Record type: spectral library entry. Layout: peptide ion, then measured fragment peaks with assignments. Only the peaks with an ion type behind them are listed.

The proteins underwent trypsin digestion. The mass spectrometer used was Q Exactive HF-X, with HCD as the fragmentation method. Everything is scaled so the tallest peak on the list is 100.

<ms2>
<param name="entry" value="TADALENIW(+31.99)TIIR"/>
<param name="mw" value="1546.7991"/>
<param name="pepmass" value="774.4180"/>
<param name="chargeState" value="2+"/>
<mass>102.056 145.099 173.094 175.121 258.111 270.113 288.123 288.205 300.159 331.165 341.150 359.160 401.292 444.252 454.240 472.246 502.341 703.384 720.413 833.499 947.544 1058.583 1059.562 1076.587 1189.670 1260.700 1375.750</mass>
<I>13 35 37 39 9 8 65 22 66 9 11 44 20 11 14 11 15 12 38 21 65 7 9 100 42 15 17</I>
<ann>"E immonium" "a2" "b2" "y1" "internal ADA" "b3-H2O" "b3" "y2" "internal DAL" "a4" "b4-H2O" "b4" "y3" "a5" "b5-H2O" "b5" "y4" "y5-NH3" "y5" "y6" "y7" "y8-H2O" "y8-NH3" "y8" "y9" "y10" "y11"</ann>
</ms2>
Posterior probability: 90%

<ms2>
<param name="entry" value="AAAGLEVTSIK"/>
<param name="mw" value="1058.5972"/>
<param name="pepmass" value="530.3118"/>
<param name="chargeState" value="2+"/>
<mass>115.088 129.104 130.088 143.083 147.115 242.189 260.200 300.159 329.222 347.233 448.282 521.799 547.351 676.393 789.482 846.495 917.545</mass>
<I>7 31 11 11 40 9 46 2 10 100 2 2 3 6 3 9 6</I>
<ann>"a2" "y1-H2O" "y1-NH3" "b2" "y1" "y2-H2O" "y2" "internal GLE" "y3-H2O" "y3" "y4" "p-NH3++" "y5" "y6" "y7" "y8" "y9"</ann>
</ms2>
Posterior probability: 99%